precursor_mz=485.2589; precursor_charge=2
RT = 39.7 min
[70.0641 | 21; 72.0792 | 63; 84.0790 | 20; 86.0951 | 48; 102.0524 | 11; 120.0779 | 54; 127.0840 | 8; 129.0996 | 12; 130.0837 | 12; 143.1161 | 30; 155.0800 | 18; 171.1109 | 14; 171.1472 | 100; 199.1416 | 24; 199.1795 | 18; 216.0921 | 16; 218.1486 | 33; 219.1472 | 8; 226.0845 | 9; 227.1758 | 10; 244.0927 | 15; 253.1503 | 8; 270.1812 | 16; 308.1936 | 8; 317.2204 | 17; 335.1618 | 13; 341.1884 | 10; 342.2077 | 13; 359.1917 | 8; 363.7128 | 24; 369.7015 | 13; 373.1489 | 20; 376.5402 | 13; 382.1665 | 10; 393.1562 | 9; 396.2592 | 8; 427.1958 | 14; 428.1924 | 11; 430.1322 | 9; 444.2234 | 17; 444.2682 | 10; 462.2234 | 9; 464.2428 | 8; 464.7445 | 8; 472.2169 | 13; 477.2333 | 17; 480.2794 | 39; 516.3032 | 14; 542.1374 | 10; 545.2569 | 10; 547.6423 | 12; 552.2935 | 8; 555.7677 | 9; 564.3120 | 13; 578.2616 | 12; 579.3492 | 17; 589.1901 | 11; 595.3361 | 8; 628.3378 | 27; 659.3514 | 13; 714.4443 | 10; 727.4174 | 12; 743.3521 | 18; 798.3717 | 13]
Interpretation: ENFVYVAK
Match probability: 99%
Other contenders: nothing close
Formula: C46H68N10O13 | Monoisotopic mass: 968.4967 Da | Cleavages seen: 5 of 7 | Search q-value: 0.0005 | From protein: 14-3-3-like protein B (L484_005788, W9S924) | Position in protein: 49-56 | Precursor neutral mass: 968.503 Da | Stretches of unproven order: E1-N2, A7-K8
Assignments: 72.0792 Imm-V; 120.0779 Imm-F; 130.0837 y1-NH3; 218.1486 y2; 226.0845 b2-H2O; 244.0927 b2; 317.2204 y3; 363.7128 y6++; 373.1489 b3-H2O; 472.2169 b4-H2O; 480.2794 y4; 579.3492 y5

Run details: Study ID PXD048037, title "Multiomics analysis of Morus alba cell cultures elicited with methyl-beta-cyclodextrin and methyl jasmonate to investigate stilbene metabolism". The sample was prepared from Morus alba. Experimental condition: material: suspension culture cells; extract: total protein, phenol extraction, tryptic digest. Proteins were cut into peptides with trypsin. Spectra were recorded on 6550 iFunnel Q-TOF LC/MS using CID fragmentation.